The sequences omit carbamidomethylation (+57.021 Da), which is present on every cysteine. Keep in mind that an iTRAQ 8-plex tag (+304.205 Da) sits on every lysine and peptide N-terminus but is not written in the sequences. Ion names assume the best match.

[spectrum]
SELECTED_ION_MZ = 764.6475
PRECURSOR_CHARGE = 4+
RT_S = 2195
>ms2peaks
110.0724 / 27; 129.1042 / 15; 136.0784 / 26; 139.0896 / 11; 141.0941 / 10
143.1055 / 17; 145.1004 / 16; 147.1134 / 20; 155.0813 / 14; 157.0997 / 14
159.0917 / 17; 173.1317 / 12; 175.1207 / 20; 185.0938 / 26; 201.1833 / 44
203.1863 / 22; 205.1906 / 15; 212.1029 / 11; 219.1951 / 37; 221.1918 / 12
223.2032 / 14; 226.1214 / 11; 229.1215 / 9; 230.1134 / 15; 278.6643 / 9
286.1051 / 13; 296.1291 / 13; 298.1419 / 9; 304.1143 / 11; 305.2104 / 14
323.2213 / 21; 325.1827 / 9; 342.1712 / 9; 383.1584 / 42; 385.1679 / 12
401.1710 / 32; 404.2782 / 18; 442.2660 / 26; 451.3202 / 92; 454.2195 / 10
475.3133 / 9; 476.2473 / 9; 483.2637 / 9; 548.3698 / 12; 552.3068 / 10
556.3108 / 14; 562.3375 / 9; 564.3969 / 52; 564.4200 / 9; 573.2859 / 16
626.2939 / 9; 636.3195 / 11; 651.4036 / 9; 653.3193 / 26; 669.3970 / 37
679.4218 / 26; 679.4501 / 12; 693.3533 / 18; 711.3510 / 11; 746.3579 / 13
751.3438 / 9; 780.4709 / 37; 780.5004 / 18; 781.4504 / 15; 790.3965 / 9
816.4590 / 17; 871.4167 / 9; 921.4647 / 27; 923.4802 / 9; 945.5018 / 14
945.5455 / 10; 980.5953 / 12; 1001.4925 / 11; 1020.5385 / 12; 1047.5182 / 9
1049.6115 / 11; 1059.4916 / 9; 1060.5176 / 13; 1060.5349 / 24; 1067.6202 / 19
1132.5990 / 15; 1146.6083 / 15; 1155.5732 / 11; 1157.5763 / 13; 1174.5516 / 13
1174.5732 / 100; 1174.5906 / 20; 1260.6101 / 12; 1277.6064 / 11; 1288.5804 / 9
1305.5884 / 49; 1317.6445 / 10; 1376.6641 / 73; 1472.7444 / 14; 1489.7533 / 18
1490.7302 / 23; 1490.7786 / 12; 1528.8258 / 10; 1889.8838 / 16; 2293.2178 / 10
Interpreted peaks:
* 451.3202 = y1 +K
* 564.3969 = y2 +L
* 679.4218 = y3 +D
* 780.4709 = y4 +T
* 980.5953 = y6 +SL
* 1067.6202 = y7 +S
* 442.2660 = b1 +H
* 556.3108 = b2 +N
* 278.6643 = b2++
* 669.3970 = b3 +L
* 816.4590 = b4 +F
* 945.5018 = b5 +E
* 1060.5349 = b6 +D
* 1174.5732 = b7 +N
* 653.3193 = b8++ +M
* 1376.6641 = b9 +A
* 1489.7533 = b10 +L
* 1889.8838 = b14
* 1049.6115 = y7-H2O
* 1047.5182 = y17-NH3++
* 1288.5804 = b8-NH3
* 304.1143 = internal-SES
* 110.0724 = Imm-H
* 305.2104 = intact tag
Candidates, best first:
1. HNLFEDNMALPSESVSSLTDLK - 99%
PTMs: only the fixed ones; Formula: C119[13C]14H215N33[15N]2O44S; Calculated mass: 3054.5793 Da; Explained intensity: 38%; Taxon: Felis catus; Order taken from the database: P11-S14, S17-L18

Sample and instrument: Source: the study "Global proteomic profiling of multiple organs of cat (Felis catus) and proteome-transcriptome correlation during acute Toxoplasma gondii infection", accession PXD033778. The sample was obtained from Felis catus. Digestion was done with trypsin. Recorded on TripleTOF 5600.